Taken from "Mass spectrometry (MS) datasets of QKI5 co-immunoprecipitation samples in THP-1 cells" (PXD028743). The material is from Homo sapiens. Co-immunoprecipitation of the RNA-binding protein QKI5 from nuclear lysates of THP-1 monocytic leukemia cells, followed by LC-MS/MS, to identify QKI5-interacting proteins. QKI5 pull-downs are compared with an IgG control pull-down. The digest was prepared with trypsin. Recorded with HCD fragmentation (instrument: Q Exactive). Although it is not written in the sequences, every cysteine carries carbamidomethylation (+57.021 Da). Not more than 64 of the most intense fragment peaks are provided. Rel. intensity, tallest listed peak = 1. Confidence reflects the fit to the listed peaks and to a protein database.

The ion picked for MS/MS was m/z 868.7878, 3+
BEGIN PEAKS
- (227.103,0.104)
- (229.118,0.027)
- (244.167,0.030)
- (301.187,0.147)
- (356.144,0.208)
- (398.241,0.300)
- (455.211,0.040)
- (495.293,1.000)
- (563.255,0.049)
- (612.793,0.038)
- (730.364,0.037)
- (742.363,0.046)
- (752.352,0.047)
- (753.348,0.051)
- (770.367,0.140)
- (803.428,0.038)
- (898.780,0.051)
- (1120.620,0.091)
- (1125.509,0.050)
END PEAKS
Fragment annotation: 301.187 y_3 | 398.241 y_4 | 495.293 y_5 | 770.367 b_8 | 1125.509 b_11 | 752.352 b_8-H2O | 753.348 b_8-NH3 | 227.103 int. PE | 229.118 int. LD | 356.144 int. PEE | 455.211 int. PEEV
Sequence: QEGLDGGLPEEVLFGNLDLLPPPGK (90%)
Mods: none; Mass error: -2.6 ppm; Share of listed intensity explained: 85%; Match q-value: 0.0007; Source protein: Cell cycle and apoptosis regulator protein 2 (CCAR2, Q8N163); Position in protein: 764-788; Species: Homo sapiens; Observed mass: 2603.342 Da; Residues whose order the peaks leave open: Q1-L8, P9-E11, V12-L20, P23-K25